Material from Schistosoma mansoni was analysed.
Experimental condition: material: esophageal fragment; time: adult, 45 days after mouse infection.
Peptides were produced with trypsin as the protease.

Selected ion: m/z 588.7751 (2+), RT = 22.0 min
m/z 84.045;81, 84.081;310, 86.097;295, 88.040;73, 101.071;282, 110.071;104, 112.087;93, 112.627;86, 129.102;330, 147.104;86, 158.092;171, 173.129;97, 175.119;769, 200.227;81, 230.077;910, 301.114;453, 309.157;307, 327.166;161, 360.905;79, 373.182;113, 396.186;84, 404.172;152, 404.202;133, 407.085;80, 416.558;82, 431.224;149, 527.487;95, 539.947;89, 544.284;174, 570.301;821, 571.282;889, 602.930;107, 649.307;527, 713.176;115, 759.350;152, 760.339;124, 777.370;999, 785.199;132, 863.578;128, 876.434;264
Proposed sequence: DNAVQC[+57.0215]TNVR
How sure: 99%
Chemical formula: C45H77N17O18S; Calculated monoisotopic mass: 1175.5353 Da; Explained intensity: 48%; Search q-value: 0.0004; Measured neutral mass: 1175.536 Da
Assignments: y1 175.119, y5 649.307, y6 777.370, y7 876.434, b2 230.077, b3 301.114, y1-NH3 158.092, y6-H2O 759.350, y6-NH3 760.339, a1 88.040, imm(Q-NH3) 84.045, imm(Q) 101.071, imm(R-NH3) 112.087